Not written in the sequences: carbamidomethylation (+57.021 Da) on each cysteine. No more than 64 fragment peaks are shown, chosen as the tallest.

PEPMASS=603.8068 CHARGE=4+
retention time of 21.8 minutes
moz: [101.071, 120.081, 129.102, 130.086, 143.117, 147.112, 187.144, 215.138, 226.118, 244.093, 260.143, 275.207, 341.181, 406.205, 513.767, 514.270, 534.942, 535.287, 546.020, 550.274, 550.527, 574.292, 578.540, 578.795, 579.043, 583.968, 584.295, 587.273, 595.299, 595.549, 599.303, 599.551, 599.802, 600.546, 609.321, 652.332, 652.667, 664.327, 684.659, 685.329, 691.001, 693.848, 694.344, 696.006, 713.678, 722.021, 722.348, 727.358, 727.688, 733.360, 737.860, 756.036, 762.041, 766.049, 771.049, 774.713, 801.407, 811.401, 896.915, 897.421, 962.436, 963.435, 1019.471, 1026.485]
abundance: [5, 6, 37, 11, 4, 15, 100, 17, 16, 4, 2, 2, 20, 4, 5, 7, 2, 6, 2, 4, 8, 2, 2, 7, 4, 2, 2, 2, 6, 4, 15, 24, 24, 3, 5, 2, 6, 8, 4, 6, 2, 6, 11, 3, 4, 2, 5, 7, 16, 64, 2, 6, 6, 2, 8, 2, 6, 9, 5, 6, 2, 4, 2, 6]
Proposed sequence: TLNEEKRKEEESKFEEMKK
Posterior probability: 99%
Calculated mass: 2411.2002 Da
Explained intensity: 70%
Backbone bonds with an ion: 10 of 18
Protein match: Nucleobindin-2 (NUCB2, P80303)
Protein's organism: Homo sapiens
Order not shown by the fragments: N3-E4, K6-E11, S12-K13, E16-M17
Matched peaks:
ion	m/z
Imm-F	120.081
y1-H2O	129.102
y1-NH3	130.086
y1	147.112
a2	187.144
b2	215.138
int. NE	244.093
int. MK	260.143
y2	275.207
y6++	406.205
y8++	513.767
y8++ iso1	514.270
y4	535.287
y17++++	550.274
y17++++ iso1	550.527
y18++++	578.540
b5	587.273
precursor-H2O++++	599.303
precursor-NH3++++	599.551
precursor-NH3++++ iso1	599.802
y14+++	609.321
y15+++	652.332
y5	664.327
b11-NH3++	685.329
b11++	693.848
y17+++	733.360
b18+++	756.036
y18+++	771.049
b13++	801.407
y6	811.401

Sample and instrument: The analysed material came from Homo sapiens. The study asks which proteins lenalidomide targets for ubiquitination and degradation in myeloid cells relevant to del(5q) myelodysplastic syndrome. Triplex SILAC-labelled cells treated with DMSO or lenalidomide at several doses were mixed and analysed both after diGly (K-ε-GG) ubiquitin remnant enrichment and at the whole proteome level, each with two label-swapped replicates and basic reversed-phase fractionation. Protease: trypsin. The technique used to fragment the peptides was HCD.